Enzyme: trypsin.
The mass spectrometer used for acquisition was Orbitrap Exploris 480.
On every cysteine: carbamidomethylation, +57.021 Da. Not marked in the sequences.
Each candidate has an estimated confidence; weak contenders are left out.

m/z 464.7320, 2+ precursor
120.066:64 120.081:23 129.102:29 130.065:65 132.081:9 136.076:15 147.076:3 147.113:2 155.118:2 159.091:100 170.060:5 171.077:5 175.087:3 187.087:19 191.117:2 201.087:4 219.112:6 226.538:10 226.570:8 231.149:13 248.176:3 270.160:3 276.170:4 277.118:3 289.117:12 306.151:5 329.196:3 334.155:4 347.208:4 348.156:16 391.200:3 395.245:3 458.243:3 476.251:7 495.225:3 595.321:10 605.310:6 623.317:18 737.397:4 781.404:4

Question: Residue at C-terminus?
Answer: T = threonine.

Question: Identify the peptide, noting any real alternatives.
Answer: KFAEFWT (prob. 0.98)

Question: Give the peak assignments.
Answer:
120.066 y1
276.170 b2
347.208 b3
476.251 b4
623.317 b5
329.196 b3-H2O
458.243 b4-H2O
605.310 b5-H2O
248.176 a2
595.321 a5
191.117 internal-FA-CO
201.087 internal-AE
219.112 internal-FA
277.118 internal-EF
334.155 internal-FW
348.156 internal-FAE
495.225 internal-FAEF
120.081 imm F
159.091 imm W

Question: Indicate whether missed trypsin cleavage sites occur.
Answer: It contains 1, located after K1.

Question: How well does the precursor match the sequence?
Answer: +0.4 ppm, based on a calculated m/z of 464.7318.

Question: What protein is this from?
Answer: ABC-type dipeptide transport system, periplasmic component (Ferpe_1837, H9UEE5), residues 194 to 200.

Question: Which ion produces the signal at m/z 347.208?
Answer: Identity of m/z 347.208: b3 - the first 3 residues (KFA), charge 1+.